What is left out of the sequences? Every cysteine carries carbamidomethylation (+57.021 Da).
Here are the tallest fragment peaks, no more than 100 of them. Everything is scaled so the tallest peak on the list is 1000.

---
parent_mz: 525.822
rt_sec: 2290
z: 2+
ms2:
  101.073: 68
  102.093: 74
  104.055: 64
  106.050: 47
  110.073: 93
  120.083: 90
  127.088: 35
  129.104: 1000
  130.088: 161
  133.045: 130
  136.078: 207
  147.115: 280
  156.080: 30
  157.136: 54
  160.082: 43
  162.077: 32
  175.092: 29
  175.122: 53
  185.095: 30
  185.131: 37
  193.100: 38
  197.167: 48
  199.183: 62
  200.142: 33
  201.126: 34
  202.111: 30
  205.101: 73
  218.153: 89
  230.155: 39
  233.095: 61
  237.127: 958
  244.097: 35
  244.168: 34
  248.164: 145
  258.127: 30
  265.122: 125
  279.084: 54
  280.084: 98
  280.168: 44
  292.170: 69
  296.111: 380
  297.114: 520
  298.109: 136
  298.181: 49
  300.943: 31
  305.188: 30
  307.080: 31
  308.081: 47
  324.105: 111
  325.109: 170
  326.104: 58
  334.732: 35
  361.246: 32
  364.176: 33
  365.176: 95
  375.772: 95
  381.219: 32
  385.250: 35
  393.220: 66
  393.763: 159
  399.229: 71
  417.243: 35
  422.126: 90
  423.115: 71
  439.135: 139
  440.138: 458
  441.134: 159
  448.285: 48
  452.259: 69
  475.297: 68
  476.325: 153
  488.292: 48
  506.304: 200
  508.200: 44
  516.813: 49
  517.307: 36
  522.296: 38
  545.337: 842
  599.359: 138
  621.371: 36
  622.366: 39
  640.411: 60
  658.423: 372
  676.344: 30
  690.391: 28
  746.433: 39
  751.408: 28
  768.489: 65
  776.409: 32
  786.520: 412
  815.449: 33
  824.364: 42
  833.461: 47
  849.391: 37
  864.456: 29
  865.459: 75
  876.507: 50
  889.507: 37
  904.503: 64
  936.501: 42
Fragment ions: y1-18 = 129.104, y1-17 = 130.088, imm. Y = 136.078, y1 = 147.115, y2-18 = 230.155, a2 = 237.127, y2 = 248.164, b2 = 265.122, internal-IPS-18 = 280.168, internal-IPS = 298.181, y3 = 361.246, y7-17^2+ = 385.250, b3 = 393.220, y7^2+ = 393.763, internal-PSLT = 399.229, y4 = 448.285, y8^2+ = 475.297, b4-18 = 488.292, b4 = 506.304, parent-18^2+ = 516.813, parent-17^2+ = 517.307, y5 = 545.337, y6-18 = 640.411, y6 = 658.423, b6 = 690.391, y7 = 786.520
Peptide: TYKIPSLTK (prob. 99%)
Formula: C49H83N11O14
Calculated monoisotopic mass: 1049.6121 Da
Intensity explained: 50%
Cleavages seen: 8 of 8
Residues the ladder does not order: none

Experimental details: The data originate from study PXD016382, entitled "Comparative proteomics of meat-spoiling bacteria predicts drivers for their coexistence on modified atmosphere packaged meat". Experimental condition: material: bacterial cells; medium: meat simulation medium; time: exponential growth phase. The protein sample was treated with trypsin for digestion. Precursors were fragmented using HCD; instrument: Q Exactive HF-X.